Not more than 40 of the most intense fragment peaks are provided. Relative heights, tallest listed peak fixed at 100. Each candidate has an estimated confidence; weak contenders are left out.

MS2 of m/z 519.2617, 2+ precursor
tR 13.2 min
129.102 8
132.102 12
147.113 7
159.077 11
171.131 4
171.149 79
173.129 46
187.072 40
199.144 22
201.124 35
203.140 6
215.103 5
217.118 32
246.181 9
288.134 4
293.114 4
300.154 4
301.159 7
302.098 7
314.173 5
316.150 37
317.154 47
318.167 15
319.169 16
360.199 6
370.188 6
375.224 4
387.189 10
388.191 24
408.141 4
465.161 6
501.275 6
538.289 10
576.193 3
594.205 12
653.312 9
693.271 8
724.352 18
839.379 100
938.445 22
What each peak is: y1-H2O (129.102), y1 (147.113), internal-DA-CO (159.077), a2 (171.149), internal-DA (187.072), b2 (199.144), internal-VD (215.103), y2 (246.181), internal-YE (293.114), internal-DAD (302.098), b3 (314.173), y3 (375.224), internal-DYE (408.141), internal-DADY (465.161), y4 (538.289), y5 (653.312), y6 (724.352), y7 (839.379), y8 (938.445)
Candidates, best first:
* VVDADYEVK, very strong, 99%
PTMs: none
Formula: C46H72N10O17
Share of listed intensity explained: 52%
Backbone bonds with an ion: 8 of 8
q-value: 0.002
Protein match: Chaperone protein DnaK (dnaK, A0A1M6AB49)
Residues: 596-604
Neutral mass: 1036.509 Da
Stretches of unproven order: none

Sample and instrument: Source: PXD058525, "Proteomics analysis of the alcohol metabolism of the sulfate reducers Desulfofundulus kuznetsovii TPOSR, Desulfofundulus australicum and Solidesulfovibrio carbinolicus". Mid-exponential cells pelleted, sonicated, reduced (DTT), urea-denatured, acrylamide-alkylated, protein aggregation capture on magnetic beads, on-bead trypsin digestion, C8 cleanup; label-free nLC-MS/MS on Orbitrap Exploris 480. Recorded for this sample: organism: Desulfofundulus kuznetsovii; strain: TPOSR; material: cells; genotype: wild type; treatment: electron donor: lactate (control); dose: 20 mM; time: mid-exponential phase; setting: 55 °C. Protease for the digest: trypsin. MS2 spectra: HCD, acquired on Orbitrap Exploris 480.